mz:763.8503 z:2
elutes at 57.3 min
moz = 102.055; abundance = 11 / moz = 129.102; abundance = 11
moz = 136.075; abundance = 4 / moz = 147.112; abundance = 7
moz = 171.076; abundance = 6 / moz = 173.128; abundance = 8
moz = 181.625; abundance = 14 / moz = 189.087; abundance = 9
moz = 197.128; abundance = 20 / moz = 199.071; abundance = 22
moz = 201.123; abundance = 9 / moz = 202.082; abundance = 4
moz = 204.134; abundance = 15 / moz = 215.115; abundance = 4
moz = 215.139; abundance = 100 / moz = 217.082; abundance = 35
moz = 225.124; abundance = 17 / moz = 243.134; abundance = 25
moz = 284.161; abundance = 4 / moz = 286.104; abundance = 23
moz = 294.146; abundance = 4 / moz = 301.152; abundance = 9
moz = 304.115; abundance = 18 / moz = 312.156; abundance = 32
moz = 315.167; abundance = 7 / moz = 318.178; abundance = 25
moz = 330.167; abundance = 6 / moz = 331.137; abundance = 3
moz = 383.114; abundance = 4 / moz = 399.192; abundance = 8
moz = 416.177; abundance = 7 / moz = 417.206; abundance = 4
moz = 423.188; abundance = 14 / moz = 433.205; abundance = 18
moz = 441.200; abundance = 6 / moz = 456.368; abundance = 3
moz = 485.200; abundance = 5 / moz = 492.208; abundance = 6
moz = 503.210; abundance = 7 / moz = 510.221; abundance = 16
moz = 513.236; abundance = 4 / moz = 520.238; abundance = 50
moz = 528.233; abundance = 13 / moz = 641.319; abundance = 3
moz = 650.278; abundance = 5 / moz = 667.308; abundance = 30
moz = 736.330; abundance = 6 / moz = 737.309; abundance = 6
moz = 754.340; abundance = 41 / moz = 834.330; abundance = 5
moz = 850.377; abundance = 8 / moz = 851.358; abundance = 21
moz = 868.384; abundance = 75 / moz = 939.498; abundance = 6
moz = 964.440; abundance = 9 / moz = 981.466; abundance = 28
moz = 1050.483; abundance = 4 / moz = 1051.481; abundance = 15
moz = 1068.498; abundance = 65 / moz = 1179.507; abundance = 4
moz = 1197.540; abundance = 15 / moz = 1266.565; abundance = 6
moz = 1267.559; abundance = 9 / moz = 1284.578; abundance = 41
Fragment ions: 147.112 y1 +K | 204.134 y2 +G | 318.178 y3 +N | 433.205 y4 +D | 520.238 y5 +S | 667.308 y6 +F | 754.340 y7 +S | 868.384 y8 +N | 981.466 y9 +L | 1068.498 y10 +S | 1197.540 y11 +E | 1284.578 y12 +S | 243.134 b2 +EL | 330.167 b3 +S | 129.102 y1-18 | 301.152 y3-17 | 416.177 y4-17 | 503.210 y5-17 | 650.278 y6-17 | 736.330 y7-18 | 737.309 y7-17 | 850.377 y8-18 | 851.358 y8-17 | 964.440 y9-17 | 1050.483 y10-18 | 1051.481 y10-17 | 1266.565 y12-18 | 1267.559 y12-17 | 225.124 b2-18 | 312.156 b3-18 | 441.200 b4-18 | 528.233 b5-18 | 641.319 b6-18 | 102.055 a1 | 215.139 a2 | 173.128 int(LS-28) | 189.087 int(SE-28) | 199.071 int(SE-18) | 201.123 int(LS) | 202.082 int(NS) | 217.082 int(SE) | 286.104 int(SES-18) | 304.115 int(SES) | 315.167 int(SLN)
Possible peptides: {"ELSESLNSFSDNGK": "99%"}
Chemical formula: C63H99N17O27
Error: -2.3 ppm
Bond coverage: 12 of 13
Observed mass: 1525.686 Da

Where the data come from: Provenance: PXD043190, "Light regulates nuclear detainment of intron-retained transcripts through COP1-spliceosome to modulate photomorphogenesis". Taxon: Arabidopsis thaliana. Sample conditions: genotype: DCS3 overexpression (HA tag); treatment: immunoprecipitation bait DCS3 (HA tag). Digest: trypsin. Instrument = Orbitrap Fusion; fragmentation = HCD.